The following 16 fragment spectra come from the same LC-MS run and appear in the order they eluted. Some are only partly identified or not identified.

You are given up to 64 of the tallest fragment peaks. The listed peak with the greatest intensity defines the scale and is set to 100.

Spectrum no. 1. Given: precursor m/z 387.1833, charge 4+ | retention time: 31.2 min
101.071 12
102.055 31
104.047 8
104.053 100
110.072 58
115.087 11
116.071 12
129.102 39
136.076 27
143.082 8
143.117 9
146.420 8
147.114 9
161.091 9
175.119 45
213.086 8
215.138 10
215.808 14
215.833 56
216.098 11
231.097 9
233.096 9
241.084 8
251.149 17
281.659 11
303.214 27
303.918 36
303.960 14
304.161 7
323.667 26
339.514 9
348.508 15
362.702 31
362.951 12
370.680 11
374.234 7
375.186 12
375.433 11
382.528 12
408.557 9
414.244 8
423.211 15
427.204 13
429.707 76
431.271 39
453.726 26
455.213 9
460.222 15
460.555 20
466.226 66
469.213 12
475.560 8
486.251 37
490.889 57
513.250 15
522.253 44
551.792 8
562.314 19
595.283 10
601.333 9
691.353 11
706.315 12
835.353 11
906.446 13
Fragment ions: 175.119 is y1; 303.214 is y2; 431.271 is y3; 562.314 is y4; 281.659 is y4 2+; 691.353 is y5; 906.446 is y7; 453.726 is y7 2+; 522.253 is y8 2+; 348.508 is y8 3+; 414.244 is y3-NH3; 513.250 is y8-H2O 2+; 233.096 is a2; 101.071 is imm(Q); 102.055 is imm(E); 104.053 is imm(M); 110.072 is imm(H)
Likeliest peptide: MEELHSQEMQKR
ID confidence: very strong, 99%
Source protein: Splicing factor, proline- and glutamine-rich (Sfpq, Q8VIJ6)

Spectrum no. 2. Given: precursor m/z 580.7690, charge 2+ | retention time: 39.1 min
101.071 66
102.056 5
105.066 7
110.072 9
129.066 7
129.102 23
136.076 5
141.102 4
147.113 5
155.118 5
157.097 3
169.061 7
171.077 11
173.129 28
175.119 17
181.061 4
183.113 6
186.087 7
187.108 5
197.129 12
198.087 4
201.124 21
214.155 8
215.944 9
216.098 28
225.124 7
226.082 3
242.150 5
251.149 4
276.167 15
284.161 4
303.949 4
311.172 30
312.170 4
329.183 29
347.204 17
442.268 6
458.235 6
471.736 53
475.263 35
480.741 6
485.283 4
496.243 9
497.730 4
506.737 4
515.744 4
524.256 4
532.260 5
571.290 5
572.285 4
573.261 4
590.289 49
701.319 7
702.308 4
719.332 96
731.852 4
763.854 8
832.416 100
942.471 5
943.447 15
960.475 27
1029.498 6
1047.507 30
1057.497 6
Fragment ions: 175.119 is y1; 532.260 is y4; 157.097 is b2; 129.102 is a2; 102.056 is imm(E); 110.072 is imm(H); 136.076 is imm(Y)
Likeliest peptide: GVEEDVHYGR
ID confidence: strong, 90%
Source protein: Kinase (Itpkb, B2RXC2)
Further peaks fit a co-eluting peptide: LSQLEDQATR, charge 2, m/z 580.80; its peaks: 201.124 is b2; 276.167 is y2; 329.183 is b3; 347.204 is y3; 442.268 is b4; 475.263 is y4; 590.289 is y5; 719.332 is y6; 832.416 is y7; 960.475 is y8; 1047.507 is y9

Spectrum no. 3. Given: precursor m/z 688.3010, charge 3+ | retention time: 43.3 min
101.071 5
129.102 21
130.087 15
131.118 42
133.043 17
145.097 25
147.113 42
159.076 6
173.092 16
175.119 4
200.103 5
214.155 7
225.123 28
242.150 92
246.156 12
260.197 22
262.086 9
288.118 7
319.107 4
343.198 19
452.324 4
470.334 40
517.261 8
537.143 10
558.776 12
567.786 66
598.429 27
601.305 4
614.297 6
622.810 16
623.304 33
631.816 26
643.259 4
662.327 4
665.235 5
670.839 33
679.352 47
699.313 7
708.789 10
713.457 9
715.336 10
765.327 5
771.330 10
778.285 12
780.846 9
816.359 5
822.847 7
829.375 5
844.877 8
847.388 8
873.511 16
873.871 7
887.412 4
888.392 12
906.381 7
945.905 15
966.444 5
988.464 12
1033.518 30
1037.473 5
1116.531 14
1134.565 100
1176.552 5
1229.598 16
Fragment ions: 175.119 is y1; 246.156 is y2; 715.336 is y7; 829.375 is y8; 966.444 is y9; 1037.473 is y10; 699.313 is y13 2+; 780.846 is y14 2+; 816.359 is y15 2+; 844.877 is y16 2+; 888.392 is y17 2+; 945.905 is y18 2+; 173.092 is b2; 288.118 is b3; 145.097 is a2; 133.043 is imm(C(cam))
Likeliest peptide: TADSGAYTC(cam)VAHNPAGEDAR
ID confidence: strong, 90%
Source protein: Hemicentin-2 (Hmcn2, A2AJ76)
Further peaks fit a co-eluting peptide: LQTC(cam)C(cam)DKPLLK, charge 2, m/z 688.36; its peaks: 147.113 is y1; 242.150 is b2; 260.197 is y2; 343.198 is b3; 470.334 is y4; 598.429 is y5; 713.457 is y6; 778.285 is b6; 906.381 is b7; 1033.518 is y8; 1134.565 is y9; 1229.598 is b10

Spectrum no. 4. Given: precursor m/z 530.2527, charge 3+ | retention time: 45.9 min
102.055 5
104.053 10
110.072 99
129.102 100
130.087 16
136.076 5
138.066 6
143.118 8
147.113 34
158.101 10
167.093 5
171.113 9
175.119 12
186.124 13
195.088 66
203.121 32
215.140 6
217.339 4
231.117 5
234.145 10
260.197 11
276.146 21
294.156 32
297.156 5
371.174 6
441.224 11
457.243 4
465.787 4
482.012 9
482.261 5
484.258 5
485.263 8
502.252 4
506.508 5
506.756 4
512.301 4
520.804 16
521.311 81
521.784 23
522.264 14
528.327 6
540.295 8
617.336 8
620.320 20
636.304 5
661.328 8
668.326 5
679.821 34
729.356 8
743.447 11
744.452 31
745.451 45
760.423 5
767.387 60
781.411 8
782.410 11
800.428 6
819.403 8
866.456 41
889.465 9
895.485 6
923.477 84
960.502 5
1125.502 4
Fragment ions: 147.113 is y1; 234.145 is y2; 636.304 is y11 2+; 679.821 is y12 2+; 729.356 is y13 2+; 231.117 is b2; 129.102 is y1-H2O; 130.087 is y1-NH3; 203.121 is a2; 102.055 is imm(E); 104.053 is imm(M); 136.076 is imm(Y)
Likeliest peptide: MVSGAYRQEFGESK
ID confidence: strong, 90%
Source protein: Methylmalonyl-CoA mutase, mitochondrial (Mmut, P16332)
Further peaks fit a co-eluting peptide: HGVFVGSAMR, charge 2, m/z 530.77; its peaks: 175.119 is y1; 195.088 is b2; 294.156 is b3; 441.224 is b4; 540.295 is b5; 620.320 is y6; 767.387 is y7; 866.456 is y8; 923.477 is y9

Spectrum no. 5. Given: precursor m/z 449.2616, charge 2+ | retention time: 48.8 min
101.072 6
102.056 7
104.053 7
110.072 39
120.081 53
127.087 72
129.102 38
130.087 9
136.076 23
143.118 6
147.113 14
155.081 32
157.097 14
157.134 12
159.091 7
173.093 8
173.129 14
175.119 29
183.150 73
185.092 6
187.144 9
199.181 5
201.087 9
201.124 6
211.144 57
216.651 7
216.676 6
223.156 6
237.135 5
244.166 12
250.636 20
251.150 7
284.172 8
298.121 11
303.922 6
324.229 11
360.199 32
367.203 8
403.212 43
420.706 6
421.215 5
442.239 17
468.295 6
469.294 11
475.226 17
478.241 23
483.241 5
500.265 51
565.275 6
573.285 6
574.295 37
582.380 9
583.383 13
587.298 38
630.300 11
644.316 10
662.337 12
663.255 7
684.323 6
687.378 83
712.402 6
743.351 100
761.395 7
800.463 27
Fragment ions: 175.119 is y1; 360.199 is y3; 475.226 is y4; 574.295 is y5; 687.378 is y6; 800.463 is y7; 211.144 is b2; 324.229 is b3; 183.150 is a2; 101.072 is imm(Q)
Likeliest peptide: PLLVDGQR
ID confidence: very strong, 99%
Source protein: Protein N-terminal asparagine amidohydrolase (Ntan1, Q64311)
Further peaks fit a co-eluting peptide: GPSHVPSVSPPMR, charge 3, m/z 449.90; its peaks: 155.081 is b2; 403.212 is y3; 478.241 is b5; 500.265 is y4; 587.298 is y5; 761.395 is b8

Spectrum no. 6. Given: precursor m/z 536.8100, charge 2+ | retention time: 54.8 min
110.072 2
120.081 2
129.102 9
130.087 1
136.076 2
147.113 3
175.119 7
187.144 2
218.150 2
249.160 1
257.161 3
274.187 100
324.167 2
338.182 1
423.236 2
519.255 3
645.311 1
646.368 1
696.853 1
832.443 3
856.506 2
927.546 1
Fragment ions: 175.119 is y1
Likeliest peptide: TRLEEVLGR
ID confidence: weak, 60%
Close rivals: KQALLSQER (very weak, 15%)
Different peptides fit this precursor.

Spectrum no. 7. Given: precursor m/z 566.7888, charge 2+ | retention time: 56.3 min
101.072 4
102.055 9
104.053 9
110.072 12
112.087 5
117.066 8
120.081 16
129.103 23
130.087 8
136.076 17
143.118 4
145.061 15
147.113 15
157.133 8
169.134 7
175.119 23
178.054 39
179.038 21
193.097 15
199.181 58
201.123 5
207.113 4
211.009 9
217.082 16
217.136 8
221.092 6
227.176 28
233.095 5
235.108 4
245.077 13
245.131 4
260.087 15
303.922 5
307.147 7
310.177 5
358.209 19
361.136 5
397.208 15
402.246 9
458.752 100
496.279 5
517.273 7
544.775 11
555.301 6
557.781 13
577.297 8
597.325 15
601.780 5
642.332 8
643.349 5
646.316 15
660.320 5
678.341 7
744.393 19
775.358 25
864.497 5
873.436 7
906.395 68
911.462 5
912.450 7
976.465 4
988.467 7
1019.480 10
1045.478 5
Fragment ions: 175.119 is y1; 402.246 is y3; 517.273 is y4; 646.316 is y5; 775.358 is y6; 906.395 is y7; 1019.480 is y8; 227.176 is b2; 199.181 is a2; 557.781 is p-H2O 2+; 101.072 is imm(Q); 102.055 is imm(E); 104.053 is imm(M); 112.087 is imm(R-NH3)
Likeliest peptide: LLMEEDVQR
ID confidence: very strong, 99%
Source protein: Laminin subunit beta-3 (Lamb3, Q61087)

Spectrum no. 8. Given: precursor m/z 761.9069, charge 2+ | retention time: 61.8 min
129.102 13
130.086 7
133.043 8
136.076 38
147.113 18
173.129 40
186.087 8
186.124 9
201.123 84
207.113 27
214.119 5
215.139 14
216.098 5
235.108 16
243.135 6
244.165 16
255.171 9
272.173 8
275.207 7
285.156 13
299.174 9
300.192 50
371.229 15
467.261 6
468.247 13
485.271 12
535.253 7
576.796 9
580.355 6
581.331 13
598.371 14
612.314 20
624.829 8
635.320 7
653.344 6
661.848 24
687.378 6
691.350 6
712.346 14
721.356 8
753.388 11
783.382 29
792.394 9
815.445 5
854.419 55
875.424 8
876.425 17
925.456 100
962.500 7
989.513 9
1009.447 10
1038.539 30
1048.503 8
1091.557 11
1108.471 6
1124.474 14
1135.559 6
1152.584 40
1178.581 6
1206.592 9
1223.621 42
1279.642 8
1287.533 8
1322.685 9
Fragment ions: 147.113 is y1; 275.207 is y2; 712.346 is y5; 783.382 is y6; 854.419 is y7; 925.456 is y8; 1038.539 is y9; 1152.584 is y10; 576.796 is y10 2+; 1223.621 is y11; 612.314 is y11 2+; 1322.685 is y12; 661.848 is y12 2+; 201.123 is b2; 300.192 is b3; 371.229 is b4; 485.271 is b5; 129.102 is y1-H2O; 130.086 is y1-NH3; 1135.559 is y10-NH3; 1206.592 is y11-NH3; 467.261 is b5-H2O; 468.247 is b5-NH3; 581.331 is b6-NH3; 173.129 is a2; 753.388 is p-NH3 2+; 186.087 is internal AN; 214.119 is internal AAA; 285.156 is internal VAN; 299.174 is internal ANL; 133.043 is imm(C(cam)); 136.076 is imm(Y)
Likeliest peptide: SLVANLAAANC(cam)YKK
ID confidence: very strong, 99%
Source protein: Adenosine kinase (Adk, P55264)

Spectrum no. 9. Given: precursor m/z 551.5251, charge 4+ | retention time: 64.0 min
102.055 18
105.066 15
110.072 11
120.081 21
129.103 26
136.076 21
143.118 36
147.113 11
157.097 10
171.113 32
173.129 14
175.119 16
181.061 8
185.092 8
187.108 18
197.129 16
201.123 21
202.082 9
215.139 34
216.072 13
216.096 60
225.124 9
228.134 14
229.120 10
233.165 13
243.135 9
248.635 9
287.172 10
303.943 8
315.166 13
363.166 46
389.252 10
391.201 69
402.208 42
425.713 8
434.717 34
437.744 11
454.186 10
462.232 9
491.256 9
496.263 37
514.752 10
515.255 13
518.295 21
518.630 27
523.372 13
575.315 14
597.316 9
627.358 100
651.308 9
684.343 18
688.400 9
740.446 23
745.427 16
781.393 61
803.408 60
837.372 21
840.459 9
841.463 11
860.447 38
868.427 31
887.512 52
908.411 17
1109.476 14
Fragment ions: 175.119 is y1; 496.263 is y4; 248.635 is y4 2+; 597.316 is y5; 684.343 is y6; 781.393 is y7; 391.201 is y7 2+; 868.427 is y8; 434.717 is y8 2+; 491.256 is y9 2+; 651.308 is b6; 837.372 is b8; 908.411 is b9; 1109.476 is b12; 425.713 is y8-H2O 2+; 187.108 is a2; 202.082 is internal SGG; 228.134 is internal GGL; 315.166 is internal SGGL; 102.055 is imm(E); 110.072 is imm(H)
Likeliest peptide: DVGHLEEGASGGLLSPSTPHSR
ID confidence: very strong, 99%
Source protein: 182 kDa tankyrase-1-binding protein (Tnks1bp1, P58871)
Further peaks fit a co-eluting peptide: SQFLPINQR, charge 2, m/z 551.81; its peaks: 216.096 is b2; 363.166 is b3; 627.358 is y5; 740.446 is y6; 887.512 is y7

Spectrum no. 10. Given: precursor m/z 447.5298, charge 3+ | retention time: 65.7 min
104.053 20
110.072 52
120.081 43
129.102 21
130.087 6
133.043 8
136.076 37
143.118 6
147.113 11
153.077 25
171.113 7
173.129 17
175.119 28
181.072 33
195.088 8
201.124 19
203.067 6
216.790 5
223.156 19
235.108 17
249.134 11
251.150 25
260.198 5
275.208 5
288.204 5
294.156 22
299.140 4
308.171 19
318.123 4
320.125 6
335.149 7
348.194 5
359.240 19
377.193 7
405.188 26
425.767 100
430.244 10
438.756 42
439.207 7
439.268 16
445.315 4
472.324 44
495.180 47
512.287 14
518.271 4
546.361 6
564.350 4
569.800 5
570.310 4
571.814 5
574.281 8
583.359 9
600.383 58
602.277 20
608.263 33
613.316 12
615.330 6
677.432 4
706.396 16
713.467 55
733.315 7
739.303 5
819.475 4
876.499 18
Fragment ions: 175.119 is y1; 335.149 is y2; 495.180 is y3; 608.263 is y4; 739.303 is y5; 195.088 is b2; 308.171 is b3; 439.207 is b4; 602.277 is b5; 733.315 is b6; 318.123 is y2-NH3; 574.281 is a5; 104.053 is imm(M); 110.072 is imm(H); 133.043 is imm(C(cam)); 136.076 is imm(Y)
Likeliest peptide: GHLMYMLC(cam)C(cam)R
ID confidence: very strong, 99%
Source protein: Defensin, alpha, 30 (Defa30, E9QPZ2)
Further peaks fit a co-eluting peptide: LSDFGLC(cam)TGLKK, charge 3, m/z 446.91; its peaks: 147.113 is y1; 201.124 is b2; 275.208 is y2; 445.315 is y4; 546.361 is y5; 706.396 is y6; 819.475 is y7; 876.499 is y8

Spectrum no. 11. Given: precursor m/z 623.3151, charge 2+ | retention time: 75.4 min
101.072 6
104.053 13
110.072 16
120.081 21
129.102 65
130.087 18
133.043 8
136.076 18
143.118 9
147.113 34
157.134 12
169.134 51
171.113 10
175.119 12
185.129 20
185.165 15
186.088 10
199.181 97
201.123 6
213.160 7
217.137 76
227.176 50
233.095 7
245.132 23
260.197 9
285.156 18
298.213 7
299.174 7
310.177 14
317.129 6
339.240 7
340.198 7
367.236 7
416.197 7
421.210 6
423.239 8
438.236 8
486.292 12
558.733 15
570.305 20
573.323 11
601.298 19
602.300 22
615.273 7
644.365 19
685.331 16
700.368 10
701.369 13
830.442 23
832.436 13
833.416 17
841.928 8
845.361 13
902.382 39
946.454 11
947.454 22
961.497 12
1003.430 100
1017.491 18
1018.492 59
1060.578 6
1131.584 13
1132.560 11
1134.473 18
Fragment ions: 147.113 is y1; 260.197 is y2; 486.292 is y4; 573.323 is y5; 644.365 is y6; 830.442 is y7; 171.113 is b2; 285.156 is b3; 416.197 is b4; 129.102 is y1-H2O; 130.087 is y1-NH3; 143.118 is a2; 104.053 is imm(M)
Likeliest peptide: IGNMWASPELK
ID confidence: strong, 90%
Source protein: Protein transport protein Sec16A (Sec16a, E9QAT4)
Further peaks fit a co-eluting peptide: LMTGC(cam)DFTFR, charge 2, m/z 624.28; its peaks: 175.119 is y1; 245.132 is b2; 570.305 is y4; 685.331 is y5; 845.361 is y6; 902.382 is y7; 1003.430 is y8; 1134.473 is y9

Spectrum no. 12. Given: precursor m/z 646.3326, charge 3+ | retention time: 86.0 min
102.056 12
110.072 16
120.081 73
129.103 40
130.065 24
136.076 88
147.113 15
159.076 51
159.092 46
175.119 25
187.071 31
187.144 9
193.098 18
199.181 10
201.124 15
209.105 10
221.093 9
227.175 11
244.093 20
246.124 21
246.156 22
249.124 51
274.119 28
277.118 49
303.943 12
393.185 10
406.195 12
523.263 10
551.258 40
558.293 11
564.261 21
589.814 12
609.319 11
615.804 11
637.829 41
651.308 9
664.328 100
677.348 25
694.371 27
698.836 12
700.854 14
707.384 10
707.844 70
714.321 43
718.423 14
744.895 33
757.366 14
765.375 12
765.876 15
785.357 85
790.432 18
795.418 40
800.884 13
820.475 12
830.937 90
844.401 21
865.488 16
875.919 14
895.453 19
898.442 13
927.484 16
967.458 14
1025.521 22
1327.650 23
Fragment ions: 175.119 is y1; 246.156 is y2; 651.308 is y5; 609.319 is y10 2+; 637.829 is y11 2+; 694.371 is y12 2+; 744.895 is y13 2+; 795.418 is y14 2+; 830.937 is y15 2+; 895.453 is y16 2+; 277.118 is b2; 249.124 is a2; 102.056 is imm(E); 120.081 is imm(F)
Likeliest peptide: FEATTLGPALREEFEAR
ID confidence: very strong, 99%
Source protein: Ras GTPase-activating-like protein IQGAP2 (Iqgap2, Q3UQ44)
Further peaks fit a co-eluting peptide: AHDGGIYAISWSPDSTHLLSASGDK, charge 4, m/z 647.06; its peaks: 147.113 is y1; 209.105 is b2; 406.195 is y4; 551.258 is b6; 564.261 is y6; 677.348 is y7; 714.321 is b7; 785.357 is b8; 790.432 is y8; 898.442 is b9; 927.484 is y9; 1327.650 is y13

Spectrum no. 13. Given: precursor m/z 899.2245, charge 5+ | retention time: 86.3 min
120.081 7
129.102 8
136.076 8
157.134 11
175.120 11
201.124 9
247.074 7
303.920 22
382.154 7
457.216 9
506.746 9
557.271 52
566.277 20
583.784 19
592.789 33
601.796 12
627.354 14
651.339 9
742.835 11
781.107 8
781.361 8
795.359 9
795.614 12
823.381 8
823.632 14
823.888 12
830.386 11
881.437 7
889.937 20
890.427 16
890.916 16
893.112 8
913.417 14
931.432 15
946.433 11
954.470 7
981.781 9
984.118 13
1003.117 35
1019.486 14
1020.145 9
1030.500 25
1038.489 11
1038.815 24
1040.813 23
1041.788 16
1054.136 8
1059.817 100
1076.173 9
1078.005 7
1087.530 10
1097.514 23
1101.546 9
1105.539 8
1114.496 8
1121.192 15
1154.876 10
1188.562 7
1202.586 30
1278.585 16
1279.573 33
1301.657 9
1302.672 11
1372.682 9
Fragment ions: 175.120 is y1; 627.354 is y5; 1101.546 is y9; 1301.657 is y11; 651.339 is y11 2+; 954.470 is y16 2+; 1087.530 is y18 2+; 984.118 is y24 3+; 1003.117 is y25 3+; 1040.813 is y26 3+; 1059.817 is y27 3+; 1097.514 is y28 3+; 1121.192 is y29 3+; 830.386 is b7; 931.432 is b8; 1030.500 is b9; 566.277 is b10 2+; 1202.586 is b11; 601.796 is b11 2+; 1372.682 is b13; 1154.876 is b31 3+; 913.417 is b8-H2O; 457.216 is b8-H2O 2+; 506.746 is b9-H2O 2+; 557.271 is b10-H2O 2+; 592.789 is b11-H2O 2+; 157.134 is a2; 201.124 is internal VT; 120.081 is imm(F); 136.076 is imm(Y)
Likeliest peptide: ALC(cam)DRDVTVTAIGIGDM(ox)FHETHESENLYSIAC(cam)DKPQQVR
ID confidence: strong, 90%
Source protein: Collagen alpha-2(VI) chain (Col6a2, Q02788)

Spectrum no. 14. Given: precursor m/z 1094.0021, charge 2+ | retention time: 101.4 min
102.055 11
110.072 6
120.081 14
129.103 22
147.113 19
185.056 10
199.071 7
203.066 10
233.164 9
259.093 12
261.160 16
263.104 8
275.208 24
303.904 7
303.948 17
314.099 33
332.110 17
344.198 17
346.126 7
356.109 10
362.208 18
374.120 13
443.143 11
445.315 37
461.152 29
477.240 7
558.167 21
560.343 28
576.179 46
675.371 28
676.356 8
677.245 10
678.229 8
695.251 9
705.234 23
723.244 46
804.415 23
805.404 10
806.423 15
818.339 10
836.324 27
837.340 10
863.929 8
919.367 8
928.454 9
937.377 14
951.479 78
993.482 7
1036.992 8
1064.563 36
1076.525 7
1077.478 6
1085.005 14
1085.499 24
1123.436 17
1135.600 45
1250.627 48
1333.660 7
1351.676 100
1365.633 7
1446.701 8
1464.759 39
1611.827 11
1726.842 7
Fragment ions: 147.113 is y1; 275.208 is y2; 445.315 is y4; 560.343 is y5; 675.371 is y6; 804.415 is y7; 951.479 is y8; 1064.563 is y9; 1135.600 is y10; 1250.627 is y11; 1351.676 is y12; 1464.759 is y13; 1611.827 is y14; 806.423 is y14 2+; 1726.842 is y15; 863.929 is y15 2+; 928.454 is y16 2+; 203.066 is b2; 332.110 is b3; 461.152 is b4; 576.179 is b5; 723.244 is b6; 836.324 is b7; 937.377 is b8; 1123.436 is b10; 129.103 is y1-H2O; 1333.660 is y12-H2O; 185.056 is b2-H2O; 314.099 is b3-H2O; 443.143 is b4-H2O; 558.167 is b5-H2O; 705.234 is b6-H2O; 919.367 is b8-H2O; 695.251 is a6; 1085.005 is p-H2O 2+; 1085.499 is p-NH3 2+; 233.164 is internal FL-CO; 259.093 is internal EE; 261.160 is internal FL; 263.104 is internal DF; 344.198 is internal FLT-H2O; 346.126 is internal SEE; 356.109 is internal EED-H2O; 362.208 is internal FLT; 374.120 is internal EED; 102.055 is imm(E); 120.081 is imm(F)
Likeliest peptide: DSEEDFLTDAIFEDDGIKK
ID confidence: very strong, 99%
Source protein: Caspase-1 (Casp1, P29452)

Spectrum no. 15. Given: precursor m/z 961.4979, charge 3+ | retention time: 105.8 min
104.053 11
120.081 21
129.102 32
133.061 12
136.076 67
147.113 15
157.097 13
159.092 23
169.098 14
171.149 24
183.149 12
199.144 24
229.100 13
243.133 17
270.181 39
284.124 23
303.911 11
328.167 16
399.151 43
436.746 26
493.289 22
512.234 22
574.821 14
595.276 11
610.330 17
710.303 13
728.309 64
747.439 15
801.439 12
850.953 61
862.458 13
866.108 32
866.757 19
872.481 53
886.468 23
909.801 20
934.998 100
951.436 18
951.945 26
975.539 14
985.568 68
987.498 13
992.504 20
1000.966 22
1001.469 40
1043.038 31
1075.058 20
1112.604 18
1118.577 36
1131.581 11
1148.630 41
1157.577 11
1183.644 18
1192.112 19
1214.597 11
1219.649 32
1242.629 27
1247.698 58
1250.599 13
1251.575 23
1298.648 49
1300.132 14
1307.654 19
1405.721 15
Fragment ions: 147.113 is y1; 886.468 is y7; 1219.649 is y10; 610.330 is y10 2+; 1405.721 is y11; 1075.058 is y18 2+; 1118.577 is y19 2+; 1192.112 is y20 2+; 1242.629 is y21 2+; 157.097 is b2; 270.181 is b3; 1298.648 is y22-NH3 2+; 129.102 is a2; 120.081 is imm(F); 136.076 is imm(Y); 159.092 is imm(W)
Likeliest peptide: GVLETFSGTETNKIWPHVYSFLQTK
ID confidence: strong, 90%
Source protein: GTP:AMP phosphotransferase AK3, mitochondrial (Ak3, Q9WTP7)
Further peaks fit a co-eluting peptide: KGSITSVQAIYVPADDLTDPAPATTFAHLDATTVLSR, charge 4, m/z 961.50; its peaks: 747.439 is y7; 872.481 is b9; 985.568 is b10; 1112.604 is y10; 1148.630 is b11; 1183.644 is y11; 1247.698 is b12

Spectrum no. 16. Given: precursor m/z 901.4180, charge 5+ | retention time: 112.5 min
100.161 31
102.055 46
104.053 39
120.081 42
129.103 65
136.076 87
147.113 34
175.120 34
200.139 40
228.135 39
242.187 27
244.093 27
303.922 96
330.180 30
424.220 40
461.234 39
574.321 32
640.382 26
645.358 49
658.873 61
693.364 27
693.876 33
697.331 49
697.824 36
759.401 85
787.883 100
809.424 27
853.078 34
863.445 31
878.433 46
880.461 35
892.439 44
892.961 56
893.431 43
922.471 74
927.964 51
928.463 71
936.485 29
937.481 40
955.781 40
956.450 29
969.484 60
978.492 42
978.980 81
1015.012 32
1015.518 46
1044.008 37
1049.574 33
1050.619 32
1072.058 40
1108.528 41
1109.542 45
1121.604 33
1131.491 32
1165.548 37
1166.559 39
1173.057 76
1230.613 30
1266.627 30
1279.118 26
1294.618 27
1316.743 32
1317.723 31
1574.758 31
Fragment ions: 147.113 is y1; 461.234 is y4; 574.321 is y5; 645.358 is y6; 759.401 is y7; 922.471 is y8; 1165.548 is y10; 697.331 is y12 2+; 129.103 is b2 2+; 878.433 is b15 2+; 927.964 is b16 2+; 978.492 is b17 2+; 1044.008 is b18 2+; 1108.528 is b19 2+; 1173.057 is b20 2+; 200.139 is y2-H2O; 969.484 is b17-H2O 2+; 102.055 is imm(E); 104.053 is imm(M); 120.081 is imm(F); 136.076 is imm(Y); 928.463 is b16 2+ iso1; 1166.559 is y10 iso1
Likeliest peptide: KKEFEELIDSNHDGIVTMEELENYMDPMNEYNALNEAK
ID confidence: strong, 90%
Source protein: 45 kDa calcium-binding protein (Sdf4, Q61112)

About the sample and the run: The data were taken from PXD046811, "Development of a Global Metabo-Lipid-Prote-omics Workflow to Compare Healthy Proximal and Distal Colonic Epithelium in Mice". Species: Mus musculus. Digest: trypsin. For these measurements the instrument was Q Exactive HF-X and fragmentation was done by HCD.